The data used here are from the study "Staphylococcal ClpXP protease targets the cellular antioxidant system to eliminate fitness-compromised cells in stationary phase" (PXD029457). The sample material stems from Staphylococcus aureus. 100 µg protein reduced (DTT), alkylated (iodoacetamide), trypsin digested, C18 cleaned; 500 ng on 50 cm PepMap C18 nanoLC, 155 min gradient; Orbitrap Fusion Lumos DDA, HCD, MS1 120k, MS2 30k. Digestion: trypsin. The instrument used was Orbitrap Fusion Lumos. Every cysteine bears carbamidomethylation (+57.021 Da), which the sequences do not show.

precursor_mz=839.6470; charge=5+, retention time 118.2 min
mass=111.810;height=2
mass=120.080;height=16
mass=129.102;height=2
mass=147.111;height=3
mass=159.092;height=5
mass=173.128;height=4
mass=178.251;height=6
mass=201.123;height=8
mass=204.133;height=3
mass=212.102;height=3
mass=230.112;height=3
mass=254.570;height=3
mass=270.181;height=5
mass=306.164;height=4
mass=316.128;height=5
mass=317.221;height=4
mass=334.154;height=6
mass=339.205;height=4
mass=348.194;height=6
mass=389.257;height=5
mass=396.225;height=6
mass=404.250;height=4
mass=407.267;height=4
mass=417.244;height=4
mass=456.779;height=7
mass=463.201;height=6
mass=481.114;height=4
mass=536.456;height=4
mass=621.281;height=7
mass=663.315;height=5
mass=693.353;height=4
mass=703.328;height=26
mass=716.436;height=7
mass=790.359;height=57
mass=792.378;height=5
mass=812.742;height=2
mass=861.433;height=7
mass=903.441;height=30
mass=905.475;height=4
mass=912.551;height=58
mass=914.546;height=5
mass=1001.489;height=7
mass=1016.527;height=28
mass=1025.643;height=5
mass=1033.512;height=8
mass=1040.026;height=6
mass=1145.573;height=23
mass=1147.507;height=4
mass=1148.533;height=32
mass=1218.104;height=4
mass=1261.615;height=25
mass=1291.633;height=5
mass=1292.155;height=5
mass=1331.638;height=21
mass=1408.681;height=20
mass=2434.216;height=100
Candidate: QPIIITGHEINSFHLHQELEDFVNQTQIPVAQLSLGK
Probability correct: 60%
Peak labels:
mass=111.810;height=2 (?)
mass=120.080;height=16 (imm. F)
mass=129.102;height=2 (y1-H2O+)
mass=147.111;height=3 (y1+)
mass=159.092;height=5 (?)
mass=173.128;height=4 (?)
mass=178.251;height=6 (?)
mass=201.123;height=8 (?)
mass=204.133;height=3 (y2+)
mass=212.102;height=3 (?)
mass=230.112;height=3 (?)
mass=254.570;height=3 (?)
mass=270.181;height=5 (?)
mass=306.164;height=4 (?)
mass=316.128;height=5 (?)
mass=317.221;height=4 (y3+)
mass=334.154;height=6 (?)
mass=339.205;height=4 (b3+)
mass=348.194;height=6 (?)
mass=389.257;height=5 (?)
mass=396.225;height=6 (int. PVAQ)
mass=404.250;height=4 (y4+)
mass=407.267;height=4 (?)
mass=417.244;height=4 (?)
mass=456.779;height=7 (y9++)
mass=463.201;height=6 (?)
mass=481.114;height=4 (?)
mass=536.456;height=4 (?)
mass=621.281;height=7 (?)
mass=663.315;height=5 (?)
mass=693.353;height=4 (?)
mass=703.328;height=26 (?)
mass=716.436;height=7 (y7+)
mass=790.359;height=57 (?)
mass=792.378;height=5 (?)
mass=812.742;height=2 (?)
mass=861.433;height=7 (?)
mass=903.441;height=30 (?)
mass=905.475;height=4 (?)
mass=912.551;height=58 (y9+)
mass=914.546;height=5 (?)
mass=1001.489;height=7 (?)
mass=1016.527;height=28 (?)
mass=1025.643;height=5 (y10+)
mass=1033.512;height=8 (?)
mass=1040.026;height=6 (?)
mass=1145.573;height=23 (?)
mass=1147.507;height=4 (?)
mass=1148.533;height=32 (?)
mass=1218.104;height=4 (b21-NH3++)
mass=1261.615;height=25 (?)
mass=1291.633;height=5 (b22-NH3++)
mass=1292.155;height=5 (?)
mass=1331.638;height=21 (?)
mass=1408.681;height=20 (?)
mass=2434.216;height=100 (b21-H2O+)
Probable second peptide in the scan: LGVFLDELGLTDEEK [z=2] - 270.18 -> b3+, 1033.51 -> y9+, 1148.53 -> y10+, 1261.62 -> y11+, 1408.68 -> y12+